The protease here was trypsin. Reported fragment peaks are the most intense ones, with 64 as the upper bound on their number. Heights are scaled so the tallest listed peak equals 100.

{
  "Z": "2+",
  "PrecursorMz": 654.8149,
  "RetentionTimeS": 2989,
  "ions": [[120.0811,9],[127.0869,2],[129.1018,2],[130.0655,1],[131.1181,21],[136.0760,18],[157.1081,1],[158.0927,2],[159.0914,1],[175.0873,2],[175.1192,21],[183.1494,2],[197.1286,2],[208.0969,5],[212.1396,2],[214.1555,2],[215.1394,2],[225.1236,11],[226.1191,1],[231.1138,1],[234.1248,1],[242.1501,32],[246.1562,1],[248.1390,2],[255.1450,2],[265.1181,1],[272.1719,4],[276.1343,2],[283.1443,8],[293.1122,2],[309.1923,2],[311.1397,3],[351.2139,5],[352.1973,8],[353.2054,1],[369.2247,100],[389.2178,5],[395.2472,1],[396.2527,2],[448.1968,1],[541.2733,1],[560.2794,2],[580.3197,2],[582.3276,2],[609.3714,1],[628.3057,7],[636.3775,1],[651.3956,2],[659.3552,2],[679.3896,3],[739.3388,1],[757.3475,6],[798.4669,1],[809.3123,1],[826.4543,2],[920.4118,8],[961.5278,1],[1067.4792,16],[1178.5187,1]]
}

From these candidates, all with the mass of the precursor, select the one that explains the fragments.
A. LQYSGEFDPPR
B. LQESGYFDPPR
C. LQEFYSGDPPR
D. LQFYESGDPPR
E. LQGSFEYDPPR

Answer: D

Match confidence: 0.99
Peaks accounted for: y(1) (175.1192), y(2) (272.1719), y(3) (369.2247), y(5) (541.2733), y(6) (628.3057), y(7) (757.3475), y(8) (920.4118), y(9) (1067.4792), b(2) (242.1501), b(3) (389.2178), y(1)-H2O (157.1081), y(1)-NH3 (158.0927), y(2)-NH3 (255.1450), y(3)-H2O (351.2139), y(3)-NH3 (352.1973), y(7)-H2O (739.3388), y(10)-NH3 (1178.5187), b(2)-NH3 (225.1236), a(2) (214.1555), int. QF-CO (248.1390), int. YE-CO (265.1181), int. QF (276.1343), int. FY-CO (283.1443), int. YE (293.1122), int. FY (311.1397), immonium F (120.0811), immonium Y (136.0760)